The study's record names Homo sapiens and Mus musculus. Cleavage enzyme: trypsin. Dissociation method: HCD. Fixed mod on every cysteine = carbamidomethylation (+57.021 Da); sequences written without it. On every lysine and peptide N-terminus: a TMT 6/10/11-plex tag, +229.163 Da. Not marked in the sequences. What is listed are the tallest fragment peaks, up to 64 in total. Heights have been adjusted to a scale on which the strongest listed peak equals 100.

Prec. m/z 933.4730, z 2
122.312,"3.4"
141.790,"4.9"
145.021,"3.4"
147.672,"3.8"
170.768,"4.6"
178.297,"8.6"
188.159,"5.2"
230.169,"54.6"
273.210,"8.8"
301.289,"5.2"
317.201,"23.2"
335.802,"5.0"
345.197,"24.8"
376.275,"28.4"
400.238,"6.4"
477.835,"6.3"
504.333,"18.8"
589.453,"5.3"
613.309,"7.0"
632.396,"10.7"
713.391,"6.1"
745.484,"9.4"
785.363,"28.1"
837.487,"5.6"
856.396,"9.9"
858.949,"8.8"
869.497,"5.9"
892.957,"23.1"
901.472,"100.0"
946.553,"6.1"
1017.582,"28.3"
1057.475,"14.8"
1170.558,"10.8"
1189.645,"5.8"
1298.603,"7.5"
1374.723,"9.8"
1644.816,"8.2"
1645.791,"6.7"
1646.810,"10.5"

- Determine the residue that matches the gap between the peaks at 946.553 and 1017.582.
  With a residue mass of 71.037, alanine (A) matches the gap of 71.029.

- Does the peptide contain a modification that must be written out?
  Yes. Modification(s): oxidation on M2.

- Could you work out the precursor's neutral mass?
  1864.931 Da, calculated as (m/z − 1.00728) × 2.

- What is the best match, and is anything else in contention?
  DM[Oxidation]GQGDASNLQQK (confidence 99%)

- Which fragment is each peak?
  cleaved tag = 230.169 | a1 = 317.201 | b1 = 345.197 | y1 = 376.275 | y2 = 504.333 | y3 = 632.396 | y4 = 745.484 | b6-CH4SO = 785.363 | b7-CH4SO = 856.396 | p-CH4SO^2 = 901.472 | y6 = 946.553 | y7 = 1017.582 | b9-CH4SO = 1057.475 | b10-CH4SO = 1170.558 | y9 = 1189.645 | y11 = 1374.723